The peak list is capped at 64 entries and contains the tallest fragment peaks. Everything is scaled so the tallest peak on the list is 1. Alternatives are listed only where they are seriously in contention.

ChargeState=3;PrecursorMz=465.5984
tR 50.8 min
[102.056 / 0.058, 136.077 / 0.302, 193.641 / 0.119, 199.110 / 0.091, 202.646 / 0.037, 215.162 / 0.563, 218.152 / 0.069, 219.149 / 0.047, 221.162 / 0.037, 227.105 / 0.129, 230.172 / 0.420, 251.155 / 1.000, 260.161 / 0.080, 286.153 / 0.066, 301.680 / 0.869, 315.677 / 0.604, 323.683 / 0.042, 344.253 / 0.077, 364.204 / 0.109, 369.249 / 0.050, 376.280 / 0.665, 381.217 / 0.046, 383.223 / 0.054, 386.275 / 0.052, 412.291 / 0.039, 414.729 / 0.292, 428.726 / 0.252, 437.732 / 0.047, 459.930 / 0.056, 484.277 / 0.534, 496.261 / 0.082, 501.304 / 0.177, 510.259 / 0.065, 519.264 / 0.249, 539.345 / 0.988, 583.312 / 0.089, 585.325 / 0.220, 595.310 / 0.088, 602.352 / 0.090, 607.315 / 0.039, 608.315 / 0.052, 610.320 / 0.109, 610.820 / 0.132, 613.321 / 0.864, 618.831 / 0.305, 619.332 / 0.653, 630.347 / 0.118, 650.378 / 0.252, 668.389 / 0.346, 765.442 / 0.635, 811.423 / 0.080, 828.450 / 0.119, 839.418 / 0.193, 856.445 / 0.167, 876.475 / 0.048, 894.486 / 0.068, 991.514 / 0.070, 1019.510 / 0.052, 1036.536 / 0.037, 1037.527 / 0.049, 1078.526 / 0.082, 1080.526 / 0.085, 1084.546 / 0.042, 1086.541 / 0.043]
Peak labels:
m/z 102.056: E immonium
m/z 136.077: Y immonium
m/z 193.641: b1++
m/z 199.110: EP-CO internal
m/z 227.105: EP internal
m/z 230.172: cleaved tag
m/z 251.155: b2++
m/z 315.677: b3++
m/z 364.204: b4++
m/z 376.280: y1+
m/z 383.223: y4++
m/z 386.275: b1+
m/z 428.726: b5++
m/z 484.277: b2-NH3+
m/z 501.304: b2+
m/z 510.259: b6++
m/z 539.345: y2+
m/z 602.352: a3+
m/z 613.321: b3-NH3+
m/z 630.347: b3+
m/z 650.378: y3-H2O+
m/z 668.389: y3+
m/z 765.442: y4+
m/z 828.450: a5+
m/z 839.418: b5-NH3+
m/z 856.445: b5+
m/z 876.475: y5-H2O+
m/z 894.486: y5+
m/z 991.514: a6+
m/z 1019.510: b6+
Best hit: (tmt)-RDEPEYK(tmt), 99%
Modified residues: a TMT 6/10/11-plex tag on the N-terminus and a TMT 6/10/11-plex tag on K7; Chemical formula: C56[13C]8H101N13[15N]2O19; Precursor error: +9.1 ppm; Matched intensity: 64%; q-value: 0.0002; Protein match: Tryptophanase (tnaA, Q24Q61); Protein positions: 234-240; Measured neutral mass: 1393.773 Da; Stretches of unproven order: none

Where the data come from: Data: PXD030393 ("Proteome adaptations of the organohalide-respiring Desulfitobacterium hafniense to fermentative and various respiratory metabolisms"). The sample was sourced from Desulfitobacterium hafniense DCB-2. Experimental condition: strain: DCB-2; material: cells; extract: OFF-Gel peptide fraction; fraction: 02. Protein digestion was performed with trypsin. The instrument was Orbitrap Fusion Lumos, and the fragmentation method was HCD.